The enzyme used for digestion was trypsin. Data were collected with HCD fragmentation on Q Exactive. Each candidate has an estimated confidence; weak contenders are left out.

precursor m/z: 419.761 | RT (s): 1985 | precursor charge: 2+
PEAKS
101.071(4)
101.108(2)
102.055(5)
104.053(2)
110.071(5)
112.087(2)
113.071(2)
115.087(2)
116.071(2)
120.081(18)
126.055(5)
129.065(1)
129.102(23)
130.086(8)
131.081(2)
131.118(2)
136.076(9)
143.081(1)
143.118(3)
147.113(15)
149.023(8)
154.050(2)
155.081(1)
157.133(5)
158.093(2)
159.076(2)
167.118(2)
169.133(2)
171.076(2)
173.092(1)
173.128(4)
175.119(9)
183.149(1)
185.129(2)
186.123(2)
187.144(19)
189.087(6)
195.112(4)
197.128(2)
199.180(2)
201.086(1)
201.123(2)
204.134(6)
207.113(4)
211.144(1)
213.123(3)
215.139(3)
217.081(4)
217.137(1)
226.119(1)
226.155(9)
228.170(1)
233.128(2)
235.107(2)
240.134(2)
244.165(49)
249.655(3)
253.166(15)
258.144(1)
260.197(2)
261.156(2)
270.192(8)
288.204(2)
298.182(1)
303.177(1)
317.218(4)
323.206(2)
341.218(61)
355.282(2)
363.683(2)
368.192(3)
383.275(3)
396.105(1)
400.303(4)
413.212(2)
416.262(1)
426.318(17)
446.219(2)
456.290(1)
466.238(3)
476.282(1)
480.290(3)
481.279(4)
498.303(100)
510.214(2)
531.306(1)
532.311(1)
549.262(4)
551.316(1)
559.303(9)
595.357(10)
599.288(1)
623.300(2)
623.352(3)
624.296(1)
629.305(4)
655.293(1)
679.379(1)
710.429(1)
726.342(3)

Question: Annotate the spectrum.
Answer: {"y1": 147.113, "y2": 244.165, "y3": 341.218, "b2": 270.192, "b3": 383.275, "b4": 498.303, "b4^2": 249.655, "b5": 595.357, "b5^2": 298.182, "y1-H2O": 129.102, "y1-NH3": 130.086, "y2-H2O": 226.155, "y3-H2O": 323.206, "y5-H2O": 551.316, "b2-NH3": 253.166, "b4-H2O": 480.290, "b4-NH3": 481.279, "a3": 355.282, "int. PP-CO": 167.118, "int. PP": 195.112, "immonium K": 101.108, "immonium R-NH3": 112.087}

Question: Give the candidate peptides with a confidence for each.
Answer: LRLDPPK, probability 0.99

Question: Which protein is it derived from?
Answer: RNA-binding protein spenito (nito, Q7KMJ6), residues 679 to 685.

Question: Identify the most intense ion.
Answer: The identity of the m/z 498.303 peak is b4: the first 4 residues (LRLD), charge 1+.

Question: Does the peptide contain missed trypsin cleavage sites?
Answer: missed=1; after R2.